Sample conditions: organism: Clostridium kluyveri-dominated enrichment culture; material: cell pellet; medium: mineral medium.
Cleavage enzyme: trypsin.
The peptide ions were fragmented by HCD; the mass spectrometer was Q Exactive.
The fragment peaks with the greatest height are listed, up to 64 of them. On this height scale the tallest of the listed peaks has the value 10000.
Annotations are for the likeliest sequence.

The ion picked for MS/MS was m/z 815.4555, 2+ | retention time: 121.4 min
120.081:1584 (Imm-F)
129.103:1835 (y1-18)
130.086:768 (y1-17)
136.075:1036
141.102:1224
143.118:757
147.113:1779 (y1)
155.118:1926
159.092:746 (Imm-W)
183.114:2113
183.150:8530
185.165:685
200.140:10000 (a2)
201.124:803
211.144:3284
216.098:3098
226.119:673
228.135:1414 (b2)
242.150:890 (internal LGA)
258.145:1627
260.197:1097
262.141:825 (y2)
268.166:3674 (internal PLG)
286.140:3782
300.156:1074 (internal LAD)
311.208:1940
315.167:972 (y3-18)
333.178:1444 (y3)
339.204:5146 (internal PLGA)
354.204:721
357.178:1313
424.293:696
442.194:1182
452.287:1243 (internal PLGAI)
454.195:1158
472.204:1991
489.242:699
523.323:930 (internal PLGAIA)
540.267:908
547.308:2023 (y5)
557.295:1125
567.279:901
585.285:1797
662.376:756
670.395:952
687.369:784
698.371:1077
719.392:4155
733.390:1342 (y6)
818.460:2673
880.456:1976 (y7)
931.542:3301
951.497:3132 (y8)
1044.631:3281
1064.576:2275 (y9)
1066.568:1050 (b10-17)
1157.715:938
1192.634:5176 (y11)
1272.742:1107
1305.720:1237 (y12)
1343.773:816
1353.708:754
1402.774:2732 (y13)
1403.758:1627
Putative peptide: NIPLGAIAFWTLADK
Conf.: 99%
Modifications: none; Formula: C78H120N18O20; Theoretical neutral mass: 1628.8926 Da; Matched intensity: 45%; Bonds covered: 11 of 14; Measured neutral mass: 1628.896 Da; Order not fixed by the main ion series: N1-I2, G5-A6, T11-L12
Further peaks fit a co-eluting peptide: DGIADIILVGSESVIK/2 at m/z 814.96, with 260.197: y2; 286.140: b3; 357.178: b4; 472.204: b5; 585.285: b6; 662.376: y6; 698.371: b7; 719.392: y7; 818.460: y8; 931.542: y9; 1044.631: y10; 1157.715: y11; 1272.742: y12; 1343.773: y13